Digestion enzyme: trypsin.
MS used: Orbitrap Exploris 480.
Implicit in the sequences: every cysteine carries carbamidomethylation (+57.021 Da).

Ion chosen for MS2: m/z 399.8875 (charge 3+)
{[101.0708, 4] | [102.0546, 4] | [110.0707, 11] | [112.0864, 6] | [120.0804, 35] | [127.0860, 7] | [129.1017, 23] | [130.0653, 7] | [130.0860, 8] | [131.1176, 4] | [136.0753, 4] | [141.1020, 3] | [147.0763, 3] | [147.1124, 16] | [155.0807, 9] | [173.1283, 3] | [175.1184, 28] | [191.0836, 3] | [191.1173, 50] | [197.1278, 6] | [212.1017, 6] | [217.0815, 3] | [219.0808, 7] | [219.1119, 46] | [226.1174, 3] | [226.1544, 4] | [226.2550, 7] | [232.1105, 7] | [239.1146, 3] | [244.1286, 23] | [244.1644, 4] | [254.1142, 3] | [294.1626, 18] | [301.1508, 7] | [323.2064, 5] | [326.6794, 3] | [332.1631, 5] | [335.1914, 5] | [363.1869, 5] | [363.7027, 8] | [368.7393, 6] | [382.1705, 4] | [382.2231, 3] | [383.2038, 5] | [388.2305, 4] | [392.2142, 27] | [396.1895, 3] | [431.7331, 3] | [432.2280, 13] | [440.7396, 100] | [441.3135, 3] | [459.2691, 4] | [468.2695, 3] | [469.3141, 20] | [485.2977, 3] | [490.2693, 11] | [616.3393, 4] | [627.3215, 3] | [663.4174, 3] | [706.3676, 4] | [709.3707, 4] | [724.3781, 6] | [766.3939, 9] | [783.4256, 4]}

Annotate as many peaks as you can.
175.1184,y1
485.2977,y4
335.1914,y6^2+
363.7027,y7^2+
783.4256,y8
392.2142,y8^2+
440.7396,y9^2+
294.1626,y9^3+
490.2693,y10^2+
219.1119,b2
468.2695,y4-NH3
326.6794,y6-NH3^2+
709.3707,y7-NH3
766.3939,y8-NH3
383.2038,y8-H2O^2+
431.7331,y9-H2O^2+
432.2280,y9-NH3^2+
191.1173,a2
127.0860,internal PG-CO
155.0807,internal PG
197.1278,internal VP
212.1017,internal PGG
396.1895,internal PGGPS
112.0864,R-NH3 immonium
120.0804,F immonium

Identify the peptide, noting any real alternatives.
AFVPGGPSPGRR
Confidence: 99%